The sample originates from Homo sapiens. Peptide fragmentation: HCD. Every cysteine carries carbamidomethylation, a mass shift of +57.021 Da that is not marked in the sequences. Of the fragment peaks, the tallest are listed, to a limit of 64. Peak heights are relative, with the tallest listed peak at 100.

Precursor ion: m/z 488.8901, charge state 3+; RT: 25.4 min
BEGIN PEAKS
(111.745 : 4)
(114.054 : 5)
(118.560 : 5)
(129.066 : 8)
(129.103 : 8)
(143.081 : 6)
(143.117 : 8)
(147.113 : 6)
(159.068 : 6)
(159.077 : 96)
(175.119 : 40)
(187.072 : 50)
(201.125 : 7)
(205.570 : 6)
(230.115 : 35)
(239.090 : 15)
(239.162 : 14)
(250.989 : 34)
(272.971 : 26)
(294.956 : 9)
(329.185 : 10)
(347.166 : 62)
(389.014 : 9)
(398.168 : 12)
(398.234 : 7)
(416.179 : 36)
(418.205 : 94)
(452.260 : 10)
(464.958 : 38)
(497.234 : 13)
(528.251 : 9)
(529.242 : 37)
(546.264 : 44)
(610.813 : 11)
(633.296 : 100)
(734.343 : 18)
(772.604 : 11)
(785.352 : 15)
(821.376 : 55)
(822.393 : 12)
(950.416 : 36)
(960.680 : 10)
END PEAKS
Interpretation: N(deam)ATGAVESTSQAGDR
ID confidence: firm
Could also be: none in contention
PTMs: deamidation on N1
Formula: C56H93N19O27
Precursor mass error: -0.2 ppm
Explained intensity: 73%
Taxon: Homo sapiens
Precursor neutral mass: 1463.648 Da
Order not shown by the fragments: N1-A2, T3-A5, G13-D14
Fragment assignments: 129.066 [internal-GA], 159.077 [a2], 175.119 [y1], 187.072 [b2], 230.115 [internal-ATG], 329.185 [internal-TGAV], 347.166 [y3], 398.168 [b5-H2O], 416.179 [b5], 418.205 [y4], 497.234 [b6-H2O], 528.251 [y5-H2O], 529.242 [y5-NH3], 546.264 [y5], 633.296 [y6], 734.343 [y7], 821.376 [y8], 950.416 [y9]